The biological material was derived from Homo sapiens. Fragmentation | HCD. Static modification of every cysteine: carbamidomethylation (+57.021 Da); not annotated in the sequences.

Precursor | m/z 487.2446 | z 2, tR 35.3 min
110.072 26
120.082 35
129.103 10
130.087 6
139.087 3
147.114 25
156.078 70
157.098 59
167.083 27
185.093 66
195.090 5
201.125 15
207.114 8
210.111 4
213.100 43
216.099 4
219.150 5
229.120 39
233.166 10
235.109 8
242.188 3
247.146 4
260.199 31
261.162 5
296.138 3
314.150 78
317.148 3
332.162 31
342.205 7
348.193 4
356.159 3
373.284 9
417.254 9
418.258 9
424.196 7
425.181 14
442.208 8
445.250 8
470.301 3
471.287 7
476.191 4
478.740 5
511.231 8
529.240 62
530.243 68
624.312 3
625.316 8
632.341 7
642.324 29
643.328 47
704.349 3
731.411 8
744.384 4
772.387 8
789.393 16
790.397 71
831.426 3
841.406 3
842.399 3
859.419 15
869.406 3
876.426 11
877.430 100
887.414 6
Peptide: PSFLSQTGH (99%)
Modifications: none | Precursor error: +8.4 ppm | Precursor neutral mass: 972.475 Da
Ion assignments: immonium H = 110.07 | immonium F = 120.08 | y1 = 156.08 | a2 = 157.10 | b2-H2O = 167.08 | b2 = 185.09 | y2-H2O = 195.09 | LS internal = 201.13 | SF-CO internal = 207.11 | y2 = 213.10 | SQ internal = 216.10 | FL-CO internal = 233.17 | SF internal = 235.11 | FL internal = 261.16 | y3-H2O = 296.14 | y3 = 314.15 | SQT internal = 317.15 | b3 = 332.16 | SFL internal = 348.19 | a4 = 417.25 | y4-H2O = 424.20 | y4-NH3 = 425.18 | y4 = 442.21 | b4 = 445.25 | y5-H2O = 511.23 | y5 = 529.24 | y6-H2O = 624.31 | y6 = 642.32 | y7 = 789.39 | y8 = 876.43